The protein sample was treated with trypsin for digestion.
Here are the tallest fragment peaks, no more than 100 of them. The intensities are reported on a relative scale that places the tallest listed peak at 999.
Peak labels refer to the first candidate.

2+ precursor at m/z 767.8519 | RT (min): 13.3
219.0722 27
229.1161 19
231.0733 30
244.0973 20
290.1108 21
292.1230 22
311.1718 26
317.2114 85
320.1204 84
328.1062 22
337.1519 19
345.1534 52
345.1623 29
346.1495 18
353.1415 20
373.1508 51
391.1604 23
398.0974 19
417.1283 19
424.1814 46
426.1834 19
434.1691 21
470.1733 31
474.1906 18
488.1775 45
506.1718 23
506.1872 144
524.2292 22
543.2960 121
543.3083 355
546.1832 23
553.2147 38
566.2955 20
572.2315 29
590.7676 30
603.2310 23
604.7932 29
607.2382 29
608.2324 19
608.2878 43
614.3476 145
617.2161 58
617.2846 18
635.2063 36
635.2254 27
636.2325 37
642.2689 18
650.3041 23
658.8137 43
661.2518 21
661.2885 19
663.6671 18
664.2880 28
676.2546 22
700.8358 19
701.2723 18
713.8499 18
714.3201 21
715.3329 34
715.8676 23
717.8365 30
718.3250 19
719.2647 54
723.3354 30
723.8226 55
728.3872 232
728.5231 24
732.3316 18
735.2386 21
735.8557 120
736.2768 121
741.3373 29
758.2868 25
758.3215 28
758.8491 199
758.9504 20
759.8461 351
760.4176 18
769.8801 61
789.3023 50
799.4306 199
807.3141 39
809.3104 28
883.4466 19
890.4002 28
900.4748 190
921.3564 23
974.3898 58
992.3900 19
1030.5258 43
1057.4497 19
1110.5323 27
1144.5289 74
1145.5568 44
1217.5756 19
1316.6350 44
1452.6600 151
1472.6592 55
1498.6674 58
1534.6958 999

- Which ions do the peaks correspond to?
  y(3) +GIK (317.2114), y(5) +PE (543.3083), y(6) +A (614.3476), y(7) +N (728.3872), y(8) +A (799.4306), y(9) +T (900.4748), y(11) +DE (1144.5289), y(12)^2 +A (608.2878), y(13) +T (1316.6350), y(13)^2 (658.8137), y(14)^2 +M[+15.9949] (732.3316), b(3) +AM[+15.9949]T (320.1204), b(4) +A (391.1604), b(5) +D (506.1872), b(6) +E (635.2254), b(7) +T (736.2768), b(8) +A (807.3141), b(9) +N (921.3564), b(10) +A (992.3900), y(9)-NH3 (883.4466), y(13)-NH3^2 (650.3041), y(14)-H2O^2 (723.3354), y(14)-NH3^2 (723.8226), b(4)-H2O (373.1508), b(5)-H2O (488.1775), b(6)-H2O (617.2161), b(8)-H2O (789.3023), b(10)-H2O (974.3898), a(6) (607.2382), precursor-CH4SO^2 (735.8557), precursor-H2O^2 (758.8491), precursor (1534.6958)

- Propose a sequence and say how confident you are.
  AM[+15.9949]TADETANAPEGIK
Probability correct: 99%
Other candidates: n/a

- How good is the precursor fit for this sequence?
  Calc. m/z 767.8563, error -5.8 ppm.